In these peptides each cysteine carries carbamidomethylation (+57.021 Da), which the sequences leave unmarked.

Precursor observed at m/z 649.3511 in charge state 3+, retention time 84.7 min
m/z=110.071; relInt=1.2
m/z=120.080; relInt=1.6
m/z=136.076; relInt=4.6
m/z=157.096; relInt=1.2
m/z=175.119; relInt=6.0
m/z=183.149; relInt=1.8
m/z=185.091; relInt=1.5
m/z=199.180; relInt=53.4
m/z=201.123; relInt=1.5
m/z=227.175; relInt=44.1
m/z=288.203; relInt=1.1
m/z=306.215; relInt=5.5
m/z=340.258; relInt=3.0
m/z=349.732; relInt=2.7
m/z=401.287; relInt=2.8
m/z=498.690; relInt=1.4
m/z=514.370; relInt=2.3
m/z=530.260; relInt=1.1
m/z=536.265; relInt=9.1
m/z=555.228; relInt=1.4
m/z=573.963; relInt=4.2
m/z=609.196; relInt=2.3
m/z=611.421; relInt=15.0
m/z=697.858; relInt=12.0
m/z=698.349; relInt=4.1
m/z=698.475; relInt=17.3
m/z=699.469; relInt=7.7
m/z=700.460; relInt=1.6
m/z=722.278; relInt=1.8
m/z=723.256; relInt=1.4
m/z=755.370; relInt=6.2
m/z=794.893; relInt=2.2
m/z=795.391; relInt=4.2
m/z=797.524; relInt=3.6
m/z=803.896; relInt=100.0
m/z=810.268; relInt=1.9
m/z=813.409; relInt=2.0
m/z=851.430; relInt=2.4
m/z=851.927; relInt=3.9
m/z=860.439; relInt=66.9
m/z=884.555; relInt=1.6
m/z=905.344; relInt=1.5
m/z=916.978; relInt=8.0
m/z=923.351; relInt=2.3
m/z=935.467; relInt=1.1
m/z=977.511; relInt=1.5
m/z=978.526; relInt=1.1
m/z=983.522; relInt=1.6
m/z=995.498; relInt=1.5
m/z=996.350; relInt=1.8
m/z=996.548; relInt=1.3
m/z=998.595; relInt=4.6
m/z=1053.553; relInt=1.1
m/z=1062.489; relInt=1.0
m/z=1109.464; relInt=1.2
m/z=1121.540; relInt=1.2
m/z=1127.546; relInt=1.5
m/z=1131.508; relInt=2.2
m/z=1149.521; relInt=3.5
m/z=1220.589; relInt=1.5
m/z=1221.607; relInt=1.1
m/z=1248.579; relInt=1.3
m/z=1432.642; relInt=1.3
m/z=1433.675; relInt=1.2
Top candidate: LILPDCVDNSVSPIILR plus a sodium ion in place of a proton (+21.982 Da), site not determined (confidence 90%)
Protein's organism: Rattus norvegicus; Measured neutral mass: 1945.031 Da
Assignments: 175.119 y1, 288.203 y2, 401.287 y3, 514.370 y4, 611.421 y5, 306.215 y5²⁺, 349.732 y6²⁺, 797.524 y7, 884.555 y8, 998.595 y9, 697.858 y12²⁺, 755.370 y13²⁺, 803.896 y14²⁺, 536.265 y14³⁺, 860.439 y15²⁺, 573.963 y15³⁺, 916.978 y16²⁺, 227.175 b2, 340.258 b3, 1062.489 b9, 1149.521 b10, 1248.579 b11, 794.893 y14-H2O²⁺, 851.430 y15-H2O²⁺, 851.927 y15-NH3²⁺, 1131.508 b10-H2O, 199.180 a2, 1220.589 a11, 157.096 internal-SP-CO, 185.091 internal-SP, 609.196 internal-PDCVD(+21.98)

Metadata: The sample was sourced from Rattus norvegicus. The sample: material: decellularized polycaprolactone fiber reinforced biotube. Cleavage enzyme: trypsin. Mass spectrometer: Orbitrap Fusion. Fragmentation method: HCD.